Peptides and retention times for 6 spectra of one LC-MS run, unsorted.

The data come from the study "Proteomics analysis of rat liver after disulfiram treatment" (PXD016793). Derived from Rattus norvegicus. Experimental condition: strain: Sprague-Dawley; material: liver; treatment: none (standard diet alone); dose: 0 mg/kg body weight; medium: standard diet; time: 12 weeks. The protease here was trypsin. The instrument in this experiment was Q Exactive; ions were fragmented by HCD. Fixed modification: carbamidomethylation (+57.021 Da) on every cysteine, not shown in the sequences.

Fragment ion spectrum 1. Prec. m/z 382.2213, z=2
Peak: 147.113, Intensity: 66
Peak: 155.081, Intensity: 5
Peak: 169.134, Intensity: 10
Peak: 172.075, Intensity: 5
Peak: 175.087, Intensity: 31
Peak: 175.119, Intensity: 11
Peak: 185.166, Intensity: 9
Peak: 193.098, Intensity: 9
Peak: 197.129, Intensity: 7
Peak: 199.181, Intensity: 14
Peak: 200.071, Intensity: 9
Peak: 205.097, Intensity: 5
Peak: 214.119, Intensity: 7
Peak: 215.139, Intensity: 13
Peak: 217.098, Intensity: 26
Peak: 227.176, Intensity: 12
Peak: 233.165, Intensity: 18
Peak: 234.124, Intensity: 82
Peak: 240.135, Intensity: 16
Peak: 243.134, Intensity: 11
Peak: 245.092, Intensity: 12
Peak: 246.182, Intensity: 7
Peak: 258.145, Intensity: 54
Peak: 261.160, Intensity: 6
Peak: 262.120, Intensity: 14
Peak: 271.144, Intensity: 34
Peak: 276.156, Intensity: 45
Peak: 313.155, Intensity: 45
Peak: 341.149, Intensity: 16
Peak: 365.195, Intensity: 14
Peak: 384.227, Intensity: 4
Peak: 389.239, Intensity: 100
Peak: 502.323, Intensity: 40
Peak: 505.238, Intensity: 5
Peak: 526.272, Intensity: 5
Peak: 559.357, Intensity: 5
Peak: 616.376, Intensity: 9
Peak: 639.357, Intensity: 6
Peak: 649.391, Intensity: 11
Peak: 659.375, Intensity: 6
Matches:
* FGGIIEK [0.99]
Assigned peaks: 389.239 y3; 234.124 a3; 147.113 y1; 258.145 y2-H2O; 276.156 y2; 502.323 y4; 262.120 b3; 199.181 int. II-CO; 215.139 int. IE-CO; 227.176 int. II; 243.134 int. IE; 205.097 b2
Recorded at 66.4 min

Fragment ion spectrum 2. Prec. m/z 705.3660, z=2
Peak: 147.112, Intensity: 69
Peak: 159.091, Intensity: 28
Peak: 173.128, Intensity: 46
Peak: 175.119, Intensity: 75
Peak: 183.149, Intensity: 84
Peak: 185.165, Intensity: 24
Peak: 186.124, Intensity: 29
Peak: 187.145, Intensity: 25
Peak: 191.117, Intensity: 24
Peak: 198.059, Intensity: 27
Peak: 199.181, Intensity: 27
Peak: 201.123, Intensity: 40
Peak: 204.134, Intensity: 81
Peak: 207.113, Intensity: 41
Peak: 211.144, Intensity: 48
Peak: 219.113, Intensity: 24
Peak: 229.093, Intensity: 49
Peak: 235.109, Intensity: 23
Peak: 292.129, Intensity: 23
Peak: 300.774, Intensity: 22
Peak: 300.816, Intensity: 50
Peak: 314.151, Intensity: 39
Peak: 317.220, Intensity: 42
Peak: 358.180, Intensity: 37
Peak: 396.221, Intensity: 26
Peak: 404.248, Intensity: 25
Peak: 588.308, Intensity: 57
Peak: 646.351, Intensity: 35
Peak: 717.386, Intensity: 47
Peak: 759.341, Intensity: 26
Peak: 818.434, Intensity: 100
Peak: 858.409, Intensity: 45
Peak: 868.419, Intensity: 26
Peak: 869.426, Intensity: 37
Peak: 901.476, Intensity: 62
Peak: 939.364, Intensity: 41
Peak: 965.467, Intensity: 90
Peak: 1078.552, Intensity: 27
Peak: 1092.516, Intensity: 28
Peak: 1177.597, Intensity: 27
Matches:
* FSPLM(+15.99)TAEALGTR [0.90]
Assigned peaks: 818.434 y8; 965.467 y9; 175.119 y1; 901.476 y9-CH4SO; 588.308 y11++; 717.386 y7; 207.113 a2; 314.151 b3-H2O; 358.180 int. PLM(+15.99); 646.351 y6; 1078.552 y10; 235.109 b2
Recorded at 104.4 min

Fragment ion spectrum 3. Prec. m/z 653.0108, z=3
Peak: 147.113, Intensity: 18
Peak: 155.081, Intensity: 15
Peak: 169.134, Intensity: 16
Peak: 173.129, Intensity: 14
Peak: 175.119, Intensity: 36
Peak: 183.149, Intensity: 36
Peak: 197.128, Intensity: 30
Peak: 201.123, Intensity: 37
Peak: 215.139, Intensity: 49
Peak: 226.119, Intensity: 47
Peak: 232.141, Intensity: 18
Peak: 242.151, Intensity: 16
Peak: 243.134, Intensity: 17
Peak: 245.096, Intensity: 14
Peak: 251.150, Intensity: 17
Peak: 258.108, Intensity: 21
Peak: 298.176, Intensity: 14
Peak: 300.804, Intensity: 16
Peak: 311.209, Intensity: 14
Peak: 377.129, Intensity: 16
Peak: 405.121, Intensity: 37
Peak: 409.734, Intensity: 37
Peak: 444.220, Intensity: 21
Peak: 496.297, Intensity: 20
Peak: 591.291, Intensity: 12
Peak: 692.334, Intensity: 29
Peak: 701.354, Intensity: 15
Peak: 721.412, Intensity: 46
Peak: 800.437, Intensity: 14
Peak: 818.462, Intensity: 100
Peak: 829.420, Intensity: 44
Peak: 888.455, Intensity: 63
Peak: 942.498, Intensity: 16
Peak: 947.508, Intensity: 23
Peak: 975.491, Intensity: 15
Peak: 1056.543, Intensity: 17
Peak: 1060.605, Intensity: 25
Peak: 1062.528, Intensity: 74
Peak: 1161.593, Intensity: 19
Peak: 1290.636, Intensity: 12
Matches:
* AGPLSLQEVDEPPQHALR [0.99]
Assigned peaks: 818.462 y7; 1062.528 y9; 226.119 b3; 721.412 y6; 409.734 y7++; 175.119 y1; 947.508 y8; 496.297 y4; 1161.593 y10; 701.354 y12-NH3++; 298.176 int. PLS; 1290.636 y11
Recorded at 91.6 min

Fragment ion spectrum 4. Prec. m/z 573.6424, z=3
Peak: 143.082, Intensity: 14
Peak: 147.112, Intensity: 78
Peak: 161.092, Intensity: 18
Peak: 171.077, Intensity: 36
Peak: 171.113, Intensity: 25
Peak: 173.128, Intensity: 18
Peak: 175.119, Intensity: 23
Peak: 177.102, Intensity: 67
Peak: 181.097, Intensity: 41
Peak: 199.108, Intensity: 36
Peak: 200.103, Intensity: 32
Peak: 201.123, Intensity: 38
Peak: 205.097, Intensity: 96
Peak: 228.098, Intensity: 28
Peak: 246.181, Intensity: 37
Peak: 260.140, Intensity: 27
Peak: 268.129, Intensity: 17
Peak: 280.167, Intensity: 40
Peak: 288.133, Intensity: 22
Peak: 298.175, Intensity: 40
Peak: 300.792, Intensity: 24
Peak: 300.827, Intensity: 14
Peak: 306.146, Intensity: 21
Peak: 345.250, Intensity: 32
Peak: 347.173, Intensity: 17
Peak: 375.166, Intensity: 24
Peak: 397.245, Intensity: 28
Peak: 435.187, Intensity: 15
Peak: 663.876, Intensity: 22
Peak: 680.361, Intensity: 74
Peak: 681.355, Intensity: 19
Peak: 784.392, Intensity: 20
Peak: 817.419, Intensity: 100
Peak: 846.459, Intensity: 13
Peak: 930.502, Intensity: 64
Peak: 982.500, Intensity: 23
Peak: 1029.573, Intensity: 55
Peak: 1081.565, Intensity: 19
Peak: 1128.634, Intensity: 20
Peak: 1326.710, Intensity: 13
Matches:
* FGTSPTVVLHGYDVVK [0.99]
Assigned peaks: 817.419 y7; 205.097 b2; 147.112 y1; 680.361 y6; 177.102 a2; 930.502 y8; 1029.573 y9; 181.097 int. PT-H2O; 298.175 int. PTV; 280.167 int. PTV-H2O; 201.123 int. TV; 246.181 y2; 199.108 int. PT; 345.250 y3; 397.245 int. PTVV; 171.113 int. PT-CO; 375.166 b4-H2O; 288.133 b3-H2O; 663.876 y12++; 306.146 b3; 1128.634 y10; 173.128 y3++; 435.187 int. GYDV
Recorded at 100.0 min

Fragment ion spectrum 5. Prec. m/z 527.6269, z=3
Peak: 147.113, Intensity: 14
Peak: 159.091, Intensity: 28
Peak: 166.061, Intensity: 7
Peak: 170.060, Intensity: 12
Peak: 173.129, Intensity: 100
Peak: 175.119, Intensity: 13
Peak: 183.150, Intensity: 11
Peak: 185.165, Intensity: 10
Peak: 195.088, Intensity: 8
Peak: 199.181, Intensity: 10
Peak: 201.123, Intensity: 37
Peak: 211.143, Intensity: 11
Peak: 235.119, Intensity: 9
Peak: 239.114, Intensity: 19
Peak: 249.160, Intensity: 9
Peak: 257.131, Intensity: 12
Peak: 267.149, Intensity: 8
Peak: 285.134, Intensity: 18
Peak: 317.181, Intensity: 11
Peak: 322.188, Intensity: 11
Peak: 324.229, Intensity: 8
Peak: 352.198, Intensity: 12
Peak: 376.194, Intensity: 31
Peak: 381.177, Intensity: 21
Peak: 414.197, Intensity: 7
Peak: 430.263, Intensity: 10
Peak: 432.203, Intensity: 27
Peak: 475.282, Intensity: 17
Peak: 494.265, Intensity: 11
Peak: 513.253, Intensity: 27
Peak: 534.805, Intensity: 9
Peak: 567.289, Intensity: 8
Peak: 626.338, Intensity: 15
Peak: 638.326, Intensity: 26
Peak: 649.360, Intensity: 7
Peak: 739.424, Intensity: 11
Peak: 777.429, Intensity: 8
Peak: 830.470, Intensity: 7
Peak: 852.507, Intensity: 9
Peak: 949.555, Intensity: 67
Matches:
* TVFFHPLLIHGSGR [0.99]
Assigned peaks: 173.129 a2; 949.555 y9; 201.123 b2; 376.194 y4; 513.253 y5; 432.203 int. FFH; 285.134 int. FH; 475.282 y9++; 626.338 y6; 175.119 y1; 257.131 y5++; 739.424 y7; 183.150 int. PL-CO; 211.143 int. PL; 235.119 int. HP; 852.507 y8; 324.229 int. PLL; 195.088 int. HG
Recorded at 100.9 min

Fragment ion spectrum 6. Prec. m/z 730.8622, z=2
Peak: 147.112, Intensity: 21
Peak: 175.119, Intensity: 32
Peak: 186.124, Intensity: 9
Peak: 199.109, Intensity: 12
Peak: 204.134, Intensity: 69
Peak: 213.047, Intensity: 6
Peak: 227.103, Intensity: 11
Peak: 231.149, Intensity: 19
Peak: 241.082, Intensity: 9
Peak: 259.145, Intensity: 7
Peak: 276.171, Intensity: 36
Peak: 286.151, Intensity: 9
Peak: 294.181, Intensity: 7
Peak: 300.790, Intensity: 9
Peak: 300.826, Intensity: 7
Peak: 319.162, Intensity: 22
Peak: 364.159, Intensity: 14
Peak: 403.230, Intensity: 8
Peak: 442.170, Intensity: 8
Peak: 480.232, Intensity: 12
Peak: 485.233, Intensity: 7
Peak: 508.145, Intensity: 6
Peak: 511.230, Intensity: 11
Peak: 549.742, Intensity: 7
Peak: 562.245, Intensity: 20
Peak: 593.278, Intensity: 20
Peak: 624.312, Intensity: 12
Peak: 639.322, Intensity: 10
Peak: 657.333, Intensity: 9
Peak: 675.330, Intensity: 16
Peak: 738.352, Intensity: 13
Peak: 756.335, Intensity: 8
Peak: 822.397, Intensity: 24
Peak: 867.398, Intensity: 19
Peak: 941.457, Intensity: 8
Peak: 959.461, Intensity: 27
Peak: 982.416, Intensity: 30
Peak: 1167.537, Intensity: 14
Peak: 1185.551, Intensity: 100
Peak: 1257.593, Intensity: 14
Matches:
* FKPEHFLNEN(+0.98)GK [0.99]
Assigned peaks: 1185.551 y10; 204.134 y2; 276.171 b2; 959.461 y8; 822.397 y7; 319.162 y3; 147.112 y1; 562.245 y5; 593.278 y10++; 675.330 y6; 364.159 int. PEH; 1257.593 b10; 1167.537 y10-H2O; 738.352 int. PEHFLN; 480.232 y8++; 624.312 int. PEHFL; 199.109 int. PE-CO; 511.230 int. PEHF; 227.103 int. PE; 639.322 b5; 657.333 y11++; 186.124 y2-H2O; 485.233 b4-NH3; 259.145 b2-NH3
Recorded at 58.5 min